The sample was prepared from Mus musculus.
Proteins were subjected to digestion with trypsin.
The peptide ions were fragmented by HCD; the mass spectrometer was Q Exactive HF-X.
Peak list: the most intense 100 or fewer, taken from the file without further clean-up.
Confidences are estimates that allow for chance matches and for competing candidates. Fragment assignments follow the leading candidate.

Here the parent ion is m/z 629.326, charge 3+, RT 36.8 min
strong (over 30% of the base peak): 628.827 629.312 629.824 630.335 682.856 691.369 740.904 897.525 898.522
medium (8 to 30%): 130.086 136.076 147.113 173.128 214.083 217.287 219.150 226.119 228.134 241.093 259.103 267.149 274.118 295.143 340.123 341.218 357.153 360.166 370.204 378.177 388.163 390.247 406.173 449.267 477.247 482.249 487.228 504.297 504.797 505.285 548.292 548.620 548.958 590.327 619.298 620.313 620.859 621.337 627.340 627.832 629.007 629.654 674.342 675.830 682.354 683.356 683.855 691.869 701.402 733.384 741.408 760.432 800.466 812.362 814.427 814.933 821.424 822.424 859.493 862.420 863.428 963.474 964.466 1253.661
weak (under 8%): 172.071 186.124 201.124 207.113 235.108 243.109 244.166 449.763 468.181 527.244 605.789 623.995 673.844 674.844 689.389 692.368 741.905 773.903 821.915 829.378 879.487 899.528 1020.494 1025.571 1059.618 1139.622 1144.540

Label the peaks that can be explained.
y1+ +K: 147.113
y8+: 701.402
y9+ +V: 800.466
y10+ +P: 897.525
y10++: 449.267
y11+ +Q: 1025.571
y12+ +N: 1139.622
y13+ +N: 1253.661
y13++: 627.340
y14++ +Q: 691.369
y15++ +V: 740.904
y16++ +F: 814.427
b3+ +GGG: 172.071
b4+ +S: 259.103
b5+ +F: 406.173
y1-NH3+: 130.086
y2-H2O+: 186.124
y14-NH3++: 682.856
b4-H2O+: 241.093
b5-H2O+: 388.163
b6-H2O+: 487.228
a5+: 378.177
int(QNN): 357.153
y14-NH3++ 13C: 683.356
y14-NH3++ 13C2: 683.855
y14++ 13C: 691.869
y14++ 13C2: 692.368
y15++ 13C: 741.408
y15++ 13C2: 741.905
y16++ 13C: 814.933
y10+ 13C: 898.522
y10+ 13C2: 899.528

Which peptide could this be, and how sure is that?
GGGSFVQNNQPVGLRGGGGK (0.99)

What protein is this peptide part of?
Kinesin-1 heavy chain (Kif5b, Q61768), residues 942 to 961.

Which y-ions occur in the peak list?
y1, y8, y9, y10, y11, y12, y13, y14, y15 and y16.

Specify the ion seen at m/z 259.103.
Ion: b4+. m/z: 259.103. Corresponds to the first 4 residues (GGGS), charge 1+.